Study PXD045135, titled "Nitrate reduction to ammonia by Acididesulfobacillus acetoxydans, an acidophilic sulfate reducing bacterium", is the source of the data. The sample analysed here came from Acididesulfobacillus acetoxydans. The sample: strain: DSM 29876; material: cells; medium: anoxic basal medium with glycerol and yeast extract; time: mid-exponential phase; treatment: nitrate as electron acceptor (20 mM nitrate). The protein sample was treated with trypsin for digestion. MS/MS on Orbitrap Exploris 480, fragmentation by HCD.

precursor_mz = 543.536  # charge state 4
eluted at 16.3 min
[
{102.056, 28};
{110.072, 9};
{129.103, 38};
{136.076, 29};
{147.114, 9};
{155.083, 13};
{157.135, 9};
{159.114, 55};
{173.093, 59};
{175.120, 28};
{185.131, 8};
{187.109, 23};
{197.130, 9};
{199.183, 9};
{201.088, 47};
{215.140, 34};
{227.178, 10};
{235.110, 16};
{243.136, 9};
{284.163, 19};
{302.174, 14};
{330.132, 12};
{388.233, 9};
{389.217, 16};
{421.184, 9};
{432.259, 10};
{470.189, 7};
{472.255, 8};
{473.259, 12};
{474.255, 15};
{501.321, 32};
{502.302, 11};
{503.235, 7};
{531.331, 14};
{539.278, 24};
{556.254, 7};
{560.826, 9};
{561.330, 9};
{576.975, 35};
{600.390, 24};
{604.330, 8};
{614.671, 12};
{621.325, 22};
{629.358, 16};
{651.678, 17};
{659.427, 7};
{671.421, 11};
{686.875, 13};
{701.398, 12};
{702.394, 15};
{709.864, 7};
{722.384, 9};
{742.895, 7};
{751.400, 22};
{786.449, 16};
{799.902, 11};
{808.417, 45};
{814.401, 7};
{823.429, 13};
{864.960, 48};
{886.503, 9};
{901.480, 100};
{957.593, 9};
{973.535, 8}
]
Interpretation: AEEILNEDHYGLQKVKER
Est. probability: 0.99
Share of listed intensity explained: 42%
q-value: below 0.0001
Protein: Lon protease (lon, A0A8S0WDQ5)
Organism: Acididesulfobacillus acetoxydans
Neutral mass: 2170.115 Da
Ion assignments:
m/z 102.056: immonium E
m/z 110.072: immonium H
m/z 136.076: immonium Y
m/z 173.093: a2
m/z 175.120: y1
m/z 201.088: b2
m/z 330.132: b3
m/z 432.259: y3
m/z 531.331: y4
m/z 539.278: y13 3+
m/z 560.826: y9 2+
m/z 561.330: y9 2+ isotope
m/z 576.975: y14 3+
m/z 614.671: y15 3+
m/z 629.358: y10 2+
m/z 659.427: y5
m/z 686.875: y11 2+
m/z 751.400: y12 2+
m/z 799.902: y13-NH3 2+
m/z 808.417: y13 2+
m/z 864.960: y14 2+
m/z 957.593: y8